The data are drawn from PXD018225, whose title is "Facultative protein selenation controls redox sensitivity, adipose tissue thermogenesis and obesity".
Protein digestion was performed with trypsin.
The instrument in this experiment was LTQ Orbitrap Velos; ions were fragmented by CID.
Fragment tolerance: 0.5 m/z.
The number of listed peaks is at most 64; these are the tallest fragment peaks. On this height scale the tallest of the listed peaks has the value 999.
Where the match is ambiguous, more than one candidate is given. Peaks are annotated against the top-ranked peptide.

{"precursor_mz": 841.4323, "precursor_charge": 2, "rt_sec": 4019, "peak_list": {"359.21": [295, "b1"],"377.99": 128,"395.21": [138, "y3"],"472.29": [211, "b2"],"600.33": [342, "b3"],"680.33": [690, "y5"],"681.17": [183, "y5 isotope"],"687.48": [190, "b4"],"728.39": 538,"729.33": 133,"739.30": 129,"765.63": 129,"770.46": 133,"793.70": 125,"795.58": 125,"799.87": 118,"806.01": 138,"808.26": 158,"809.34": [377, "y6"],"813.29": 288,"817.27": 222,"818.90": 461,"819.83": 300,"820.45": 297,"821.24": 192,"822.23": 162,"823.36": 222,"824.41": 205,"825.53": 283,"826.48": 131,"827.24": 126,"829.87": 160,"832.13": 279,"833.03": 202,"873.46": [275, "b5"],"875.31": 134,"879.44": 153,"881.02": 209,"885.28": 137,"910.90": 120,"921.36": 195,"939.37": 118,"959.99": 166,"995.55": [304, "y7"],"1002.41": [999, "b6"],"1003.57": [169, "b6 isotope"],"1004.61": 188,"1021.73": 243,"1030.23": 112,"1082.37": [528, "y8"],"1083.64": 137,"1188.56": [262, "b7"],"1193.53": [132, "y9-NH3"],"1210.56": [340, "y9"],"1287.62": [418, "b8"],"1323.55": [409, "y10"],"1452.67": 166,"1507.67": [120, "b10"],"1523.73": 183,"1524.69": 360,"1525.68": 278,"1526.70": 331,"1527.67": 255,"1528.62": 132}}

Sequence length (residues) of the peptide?
Its length is 11 residues.

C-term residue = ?
The residue is arginine (R).

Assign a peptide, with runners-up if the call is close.
[TMT6plex]-ELQSWEWVYGR
Confidence: high, 99%